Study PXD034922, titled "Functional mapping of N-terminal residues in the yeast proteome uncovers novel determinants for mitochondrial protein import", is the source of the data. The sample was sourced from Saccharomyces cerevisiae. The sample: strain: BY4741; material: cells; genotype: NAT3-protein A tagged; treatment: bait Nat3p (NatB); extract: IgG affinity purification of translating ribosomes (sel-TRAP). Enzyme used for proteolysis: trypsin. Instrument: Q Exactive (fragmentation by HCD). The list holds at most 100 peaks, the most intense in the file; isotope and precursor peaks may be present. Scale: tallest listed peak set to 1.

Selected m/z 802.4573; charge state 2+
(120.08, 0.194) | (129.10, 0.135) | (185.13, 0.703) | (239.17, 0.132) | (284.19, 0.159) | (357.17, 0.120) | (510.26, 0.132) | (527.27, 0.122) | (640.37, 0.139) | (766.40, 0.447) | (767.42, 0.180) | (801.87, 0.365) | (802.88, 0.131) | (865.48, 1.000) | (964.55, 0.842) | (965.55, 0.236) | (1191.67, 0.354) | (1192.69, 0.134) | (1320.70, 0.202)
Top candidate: LAVENLVVNGTFVTK, probability 0.99
Mods: none
Calculated monoisotopic mass: 1602.8981 Da
Mass error: +1.2 ppm
Bonds covered: 7 of 14
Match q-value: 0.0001
Species: Saccharomyces cerevisiae
Stretches of unproven order: L1-A2, N9-K15
Explained peaks: imm. F = 120.08, y1-H2O = 129.10, b2 = 185.13, b3 = 284.19, internal-ENL = 357.17, b5-NH3 = 510.26, b5 = 527.27, b6 = 640.37, y7 = 766.40, y8 = 865.48, y9 = 964.55, y9 isotope = 965.55, y11 = 1191.67, y12 = 1320.70